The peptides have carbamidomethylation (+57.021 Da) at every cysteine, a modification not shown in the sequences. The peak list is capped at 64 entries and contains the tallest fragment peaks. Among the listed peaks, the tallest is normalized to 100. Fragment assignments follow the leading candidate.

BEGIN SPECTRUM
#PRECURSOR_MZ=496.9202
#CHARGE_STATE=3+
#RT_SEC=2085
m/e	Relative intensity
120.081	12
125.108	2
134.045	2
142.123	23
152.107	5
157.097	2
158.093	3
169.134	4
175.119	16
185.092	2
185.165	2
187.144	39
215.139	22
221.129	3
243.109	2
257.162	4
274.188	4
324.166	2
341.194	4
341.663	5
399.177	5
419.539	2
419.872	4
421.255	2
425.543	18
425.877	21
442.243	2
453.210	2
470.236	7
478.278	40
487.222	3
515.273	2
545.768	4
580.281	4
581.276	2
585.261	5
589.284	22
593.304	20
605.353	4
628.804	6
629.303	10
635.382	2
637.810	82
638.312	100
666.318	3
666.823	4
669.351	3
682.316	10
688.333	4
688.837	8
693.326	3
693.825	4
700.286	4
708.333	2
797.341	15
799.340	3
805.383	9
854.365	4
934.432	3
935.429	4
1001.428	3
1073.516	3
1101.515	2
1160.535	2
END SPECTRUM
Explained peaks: 175.119 y1+ | 274.188 y2+ | 421.255 y3+ | 478.278 y4+ | 593.304 y5+ | 708.333 y6+ | 805.383 y7+ | 934.432 y8+ | 545.768 y9++ | 589.284 y10++ | 637.810 y11++ | 425.543 y11+++ | 688.333 y12++ | 215.139 b2+ | 158.093 y1-NH3+ | 257.162 y2-NH3+ | 1160.535 y10-NH3+ | 580.281 y10-H2O++ | 628.804 y11-H2O++ | 629.303 y11-NH3++ | 187.144 a2+ | 157.097 internal-PS-CO | 185.092 internal-PS | 341.194 internal-PSR | 442.243 internal-TPSR | 470.236 internal-PSRE | 682.316 internal-PSREPD | 120.081 imm F | 425.877 y11+++ isotope | 638.312 y11++ isotope
Matches:
1. ITPSREPDDGFVR 99%
PTMs: none; Elemental formula: C64H101N19O22; Monoisotopic mass: 1487.7369 Da; Precursor mass error: +1.3 ppm; Matched intensity: 77%; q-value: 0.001; Source protein: Probable helicase HelY (helY, P9WMR1); Protein positions: 818-830; Taxon: Mycobacterium tuberculosis

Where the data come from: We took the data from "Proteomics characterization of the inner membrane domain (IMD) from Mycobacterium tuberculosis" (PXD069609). The sample was taken from Mycobacterium tuberculosis TBR27. Recorded for this sample: material: inner membrane domain fraction; medium: Middlebrook 7H9 with OADC. Proteolysis: trypsin. Instrument = Q Exactive.